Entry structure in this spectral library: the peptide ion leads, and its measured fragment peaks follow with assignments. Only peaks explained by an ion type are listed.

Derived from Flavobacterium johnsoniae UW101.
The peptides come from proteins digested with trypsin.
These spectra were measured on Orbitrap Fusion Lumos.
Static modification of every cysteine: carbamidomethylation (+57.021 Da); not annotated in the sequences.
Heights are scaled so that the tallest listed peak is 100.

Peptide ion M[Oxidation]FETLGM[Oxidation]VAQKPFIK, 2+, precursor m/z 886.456
147.112|34 "y1"
231.111|27 "b2-64"
267.115|66 "a2"
272.159|62 "int TLG"
295.110|100 "b2"
360.153|38 "b3-64"
424.152|57 "b3"
504.315|94 "y4"
507.190|29 "b4-18"
632.410|26 "y5"
831.503|43 "y7"
1070.627|64 "y10-64"
1134.617|34 "y10"
ID confidence: almost certain, 99%

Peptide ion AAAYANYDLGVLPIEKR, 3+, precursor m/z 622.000
175.118|13 "y1"
186.086|9 "int AN"
207.112|28 "int AY-28"
214.117|25 "b3"
235.106|18 "int AY"
250.117|7 "int NY-28"
278.112|10 "int NY"
279.096|3 "int YD"
303.213|20 "y2"
306.143|7 "int AAY"
321.699|11 "y5^2"
340.185|3 "int PIE"
349.149|8 "int YAN"
349.185|7 "a4"
377.180|4 "b4"
393.138|10 "int NYD"
432.254|7 "y3"
456.287|4 "y8^2"
464.174|9 "int ANYD"
468.278|3 "int PIEK"
512.827|4 "y9^2"
545.337|7 "y4"
570.338|3 "y10^2"
625.364|6 "y5-17"
642.389|100 "y5"
651.872|5 "y11^2"
652.372|5 "y11^2 iso1"
708.890|6 "y12^2"
735.899|3 "y13-17^2"
744.410|16 "y13^2"
755.472|50 "y6"
825.940|7 "y14^2"
854.540|14 "y7"
861.455|4 "y15^2"
911.560|82 "y8"
1010.451|3 "b10"
1024.644|32 "y9"
1139.668|36 "y10"
1302.730|11 "y11"
1416.773|4 "y12"
ID confidence: almost certain, 99%